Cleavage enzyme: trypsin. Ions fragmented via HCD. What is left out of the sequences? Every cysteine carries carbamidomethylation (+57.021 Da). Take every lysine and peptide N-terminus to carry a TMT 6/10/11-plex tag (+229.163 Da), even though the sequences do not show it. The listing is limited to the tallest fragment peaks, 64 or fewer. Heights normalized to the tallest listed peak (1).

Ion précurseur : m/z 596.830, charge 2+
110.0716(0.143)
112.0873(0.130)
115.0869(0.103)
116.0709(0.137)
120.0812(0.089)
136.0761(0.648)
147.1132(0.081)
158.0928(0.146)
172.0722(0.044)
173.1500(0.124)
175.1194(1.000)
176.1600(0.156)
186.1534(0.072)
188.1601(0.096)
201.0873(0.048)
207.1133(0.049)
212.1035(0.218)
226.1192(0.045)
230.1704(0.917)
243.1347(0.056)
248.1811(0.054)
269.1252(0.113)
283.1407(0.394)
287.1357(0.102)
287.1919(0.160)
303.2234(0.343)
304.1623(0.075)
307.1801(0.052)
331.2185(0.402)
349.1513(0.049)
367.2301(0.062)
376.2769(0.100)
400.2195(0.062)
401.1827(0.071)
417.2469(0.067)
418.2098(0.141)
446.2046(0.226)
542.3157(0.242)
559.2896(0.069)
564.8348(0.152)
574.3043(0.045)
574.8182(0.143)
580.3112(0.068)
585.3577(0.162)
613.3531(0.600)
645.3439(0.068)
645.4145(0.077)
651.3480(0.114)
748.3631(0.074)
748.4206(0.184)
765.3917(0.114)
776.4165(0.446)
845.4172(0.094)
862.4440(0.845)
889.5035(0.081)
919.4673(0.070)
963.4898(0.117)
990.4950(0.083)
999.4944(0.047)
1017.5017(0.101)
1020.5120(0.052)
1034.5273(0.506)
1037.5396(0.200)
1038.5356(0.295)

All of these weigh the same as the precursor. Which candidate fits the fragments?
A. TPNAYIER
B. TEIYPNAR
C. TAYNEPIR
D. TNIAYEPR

The peptide is TPNAYIER (A).

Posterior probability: 0.99
Labelled peaks: 175.12 (y1 +R), 304.16 (y2 +E), 417.25 (y3 +I), 580.31 (y4 +Y), 651.35 (y5 +A), 765.39 (y6 +N), 862.44 (y7 +P), 331.22 (b1 +T), 542.32 (b3 +PN), 613.35 (b4 +A), 776.42 (b5 +Y), 889.50 (b6 +I), 158.09 (y1-NH3), 287.14 (y2-NH3), 400.22 (y3-NH3), 748.36 (y6-NH3), 845.42 (y7-NH3), 303.22 (a1), 585.36 (a4), 748.42 (a5), 212.10 (internal PN), 243.13 (internal IE), 283.14 (internal PNA), 349.15 (internal NAY), 446.20 (internal PNAY), 559.29 (internal PNAYI), 112.09 (imm. R-NH3), 136.08 (imm. Y), 230.17 (whole tag)